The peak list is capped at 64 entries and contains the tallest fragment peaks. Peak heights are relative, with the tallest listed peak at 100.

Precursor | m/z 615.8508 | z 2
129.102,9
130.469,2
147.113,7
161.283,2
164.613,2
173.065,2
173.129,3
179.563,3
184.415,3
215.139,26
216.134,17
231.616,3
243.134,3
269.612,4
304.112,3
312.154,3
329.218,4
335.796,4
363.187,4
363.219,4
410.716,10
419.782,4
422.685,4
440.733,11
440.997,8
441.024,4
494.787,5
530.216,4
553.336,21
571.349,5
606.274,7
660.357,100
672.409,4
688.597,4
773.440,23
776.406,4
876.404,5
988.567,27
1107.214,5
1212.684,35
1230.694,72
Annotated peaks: 147.113 y1 +K, 363.187 y3 +SE, 660.357 y6 +PSL, 773.440 y7 +I, 988.567 y9 +SK, 494.787 y9^2, 243.134 b2 +EI, 571.349 b5 +SKI, 129.102 y1-H2O, 312.154 b3-H2O, 553.336 b5-H2O, 215.139 a2, 1230.694 precursor, 216.134 internal-SK, 329.218 internal-ISK
Call: EISKIPSLSEK - secure, 99%
Mods: none; Precursor error: +0.3 ppm; Explained intensity: 69%; Bonds covered: 5 of 10; Source protein: Small ribosomal subunit protein uS14c (rps14, P56804); Position in protein: 30-40; Taxon: Arabidopsis thaliana; Neutral mass: 1229.687 Da; Order not fixed by the main ion series: E1-I2, S3-K4, P6-L8, S9-E10

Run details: The analysed material came from Arabidopsis thaliana. The digesting enzyme was trypsin. Run on Q Exactive. Note that fragments of known charge are reported as if singly charged.